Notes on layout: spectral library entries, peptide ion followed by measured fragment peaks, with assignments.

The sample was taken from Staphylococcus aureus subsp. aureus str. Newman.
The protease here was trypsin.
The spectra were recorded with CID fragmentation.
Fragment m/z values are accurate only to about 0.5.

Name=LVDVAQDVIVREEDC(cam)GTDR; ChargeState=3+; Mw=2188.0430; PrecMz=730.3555
Product m/z | RA | annotation
:--- | :--- | :---
270.2 | 3 | 
328.2 | 4 | b3+
374.2 | 6 | 
489.3 | 5 | 
490.3 | 3 | 
569.2 | 4 | y9++
608.4 | 6 | 
619.0 | 4 | y10++
655.5 | 3 | 
661.5 | 18 | 
675.5 | 4 | y11++
696.6 | 5 | 
709.5 | 5 | 
712.6 | 3 | 
718.1 | 7 | 
721.2 | 9 | 
761.3 | 4 | 
773.5 | 6 | 
774.5 | 3 | 
782.5 | 8 | 
811.5 | 4 | 
826.9 | 6 | 
827.7 | 5 | 
846.6 | 12 | y14++
854.6 | 3 | 
882.1 | 39 | y15++
883.0 | 3 | 
892.6 | 12 | 
926.4 | 5 | 
931.8 | 14 | y16++
957.2 | 6 | 
969.6 | 8 | 
970.6 | 16 | 
971.7 | 9 | 
989.2 | 100 | y17++
990.0 | 11 | 
991.6 | 4 | 
1000.6 | 20 | 
1001.5 | 6 | 
1044.0 | 3 | 
END
How sure: 99%

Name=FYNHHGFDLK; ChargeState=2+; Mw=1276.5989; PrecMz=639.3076
Product m/z | RA | annotation
:--- | :--- | :---
233.1 | 17 | 
260.2 | 21 | y2+
283.2 | 6 | a2+
294.1 | 28 | b2-NH3+
346.1 | 22 | 
407.3 | 25 | b3-H2O+
475.4 | 6 | y8-H2O++
484.2 | 8 | y8++
493.2 | 6 | 
506.2 | 10 | 
509.8 | 12 | b8++
534.3 | 8 | a4+
562.2 | 6 | b4+
566.0 | 16 | y9++
575.3 | 30 | 
579.3 | 16 | y5+
595.4 | 9 | 
604.2 | 7 | 
618.0 | 9 | 
621.5 | 26 | 
622.3 | 14 | 
623.9 | 92 | 
629.7 | 10 | 
630.5 | 100 | prec-H2O++
631.3 | 9 | 
699.4 | 9 | b5+ or y6-NH3+
716.4 | 20 | y6+
813.9 | 6 | 
827.4 | 6 | 
836.6 | 21 | 
837.5 | 6 | 
853.5 | 12 | y7+
893.7 | 12 | 
903.5 | 6 | b7+
967.5 | 6 | y8+
1000.4 | 6 | b8-H2O+
1001.4 | 7 | b8-NH3+
1018.4 | 67 | b8+
1019.4 | 14 | b8+ 13C
1131.5 | 12 | b9+
END
How sure: 99%

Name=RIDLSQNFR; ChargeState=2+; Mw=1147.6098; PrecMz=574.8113
Product m/z | RA | annotation
:--- | :--- | :---
175.1 | 6 | y1+
288.2 | 30 | 
368.3 | 6 | b3-NH3+
385.2 | 43 | b3+
386.2 | 8 | b3+ 13C
497.3 | 5 | 
498.4 | 7 | b4+
517.9 | 6 | 
539.4 | 13 | 
540.3 | 5 | 
543.3 | 7 | 
545.3 | 7 | 
552.4 | 15 | 
556.5 | 10 | 
557.4 | 49 | 
558.3 | 40 | 
563.3 | 8 | 
564.3 | 6 | 
565.6 | 47 | prec-H2O++
566.5 | 100 | 
585.5 | 14 | b5+
651.4 | 5 | y5+
694.4 | 12 | 
713.5 | 7 | b6+
747.7 | 5 | 
764.5 | 61 | y6+
765.5 | 22 | y6+ 13C
827.5 | 10 | b7+
860.5 | 31 | 
861.6 | 15 | 
874.6 | 6 | 
879.5 | 9 | y7+
935.5 | 5 | 
946.6 | 6 | a8+
950.6 | 10 | 
973.5 | 6 | 
974.6 | 11 | b8+
975.5 | 7 | 
992.6 | 11 | y8+
993.7 | 5 | y8+ 13C
END
How sure: 99%